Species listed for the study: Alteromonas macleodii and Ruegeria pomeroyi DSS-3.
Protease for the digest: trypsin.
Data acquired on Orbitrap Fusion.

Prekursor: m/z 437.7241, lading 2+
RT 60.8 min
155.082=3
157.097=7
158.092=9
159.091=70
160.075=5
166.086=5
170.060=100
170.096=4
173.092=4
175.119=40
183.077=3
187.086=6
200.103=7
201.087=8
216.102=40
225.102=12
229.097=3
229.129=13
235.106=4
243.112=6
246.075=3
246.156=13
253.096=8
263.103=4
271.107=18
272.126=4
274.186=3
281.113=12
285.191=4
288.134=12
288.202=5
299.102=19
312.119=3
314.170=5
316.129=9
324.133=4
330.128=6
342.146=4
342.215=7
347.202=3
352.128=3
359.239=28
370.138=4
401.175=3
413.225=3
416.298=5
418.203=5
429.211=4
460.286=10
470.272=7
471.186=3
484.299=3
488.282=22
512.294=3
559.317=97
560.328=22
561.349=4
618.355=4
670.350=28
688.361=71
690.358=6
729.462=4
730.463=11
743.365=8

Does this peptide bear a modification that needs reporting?
Negative.

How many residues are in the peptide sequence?
7 amino acid residues.

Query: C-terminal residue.
Arginine, i.e. R.

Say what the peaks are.
y1 (175.119), y2 (246.156), y3 (359.239), y4 (488.282), y5 (559.317), y6 (688.361), b2 (316.129), y1-NH3 (158.092), y2-NH3 (229.129), y3-NH3 (342.215), y4-H2O (470.272), y6-H2O (670.350), a2 (288.134), precursor-NH3++ (429.211), internal EA-CO (173.092), internal EA-H2O (183.077), internal EA (201.087), internal EAE-H2O (312.119), internal AEI (314.170), internal EAE (330.128), Imm-W (159.091)

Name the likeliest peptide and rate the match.
WEAEIAR, probability 0.99
Likely co-fragmented peptide: AAGIVLTAR, 2+, precursor 436.27. Ions: b3 (200.103), y3 (347.202), y4 (460.286), y7 (729.462)